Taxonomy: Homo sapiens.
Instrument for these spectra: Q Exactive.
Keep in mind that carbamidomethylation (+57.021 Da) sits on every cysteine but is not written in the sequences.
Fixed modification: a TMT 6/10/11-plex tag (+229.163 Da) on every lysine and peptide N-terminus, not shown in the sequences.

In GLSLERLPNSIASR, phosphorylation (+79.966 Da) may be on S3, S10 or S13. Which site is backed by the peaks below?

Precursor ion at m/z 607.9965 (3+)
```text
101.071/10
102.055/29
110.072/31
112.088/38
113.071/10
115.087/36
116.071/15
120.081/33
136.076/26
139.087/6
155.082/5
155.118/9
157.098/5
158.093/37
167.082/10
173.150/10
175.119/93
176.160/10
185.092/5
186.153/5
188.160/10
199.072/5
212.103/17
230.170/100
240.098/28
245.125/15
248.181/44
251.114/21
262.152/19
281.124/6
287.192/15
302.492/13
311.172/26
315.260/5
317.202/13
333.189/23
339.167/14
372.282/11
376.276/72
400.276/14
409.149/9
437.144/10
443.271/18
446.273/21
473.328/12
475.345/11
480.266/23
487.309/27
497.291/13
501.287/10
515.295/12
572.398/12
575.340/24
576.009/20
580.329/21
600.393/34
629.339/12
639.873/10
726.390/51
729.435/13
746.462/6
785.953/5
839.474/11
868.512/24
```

The assignment to S10 agrees with y(2) at 262.152, y(3) at 333.189 and y(4) at 446.273, while the assignment to S13 does not. It is S10, and not S3, that fits b(6)++ at 443.271, b(3) at 487.309 and b(4) at 600.393. Answer: S10 (GLSLERLPNS(+79.97)IASR).

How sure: high, 99%
What each peak is:
175.119: y(1)
262.152: y(2)
333.189: y(3)
446.273: y(4)
287.192: b(1)
400.276: b(2)
487.309: b(3)
600.393: b(4)
729.435: b(5)
443.271: b(6)++
158.093: y(1)-NH3
245.125: y(2)-NH3
515.295: y(5)-H3PO4
629.339: y(6)-H3PO4
726.390: y(7)-H3PO4
839.474: y(8)-H3PO4
868.512: b(6)-NH3
639.873: b(10)-H3PO4++
372.282: a(2)
572.398: a(4)
575.340: precursor-H3PO4+++
102.055: E immonium
112.088: R-NH3 immonium
230.170: whole tag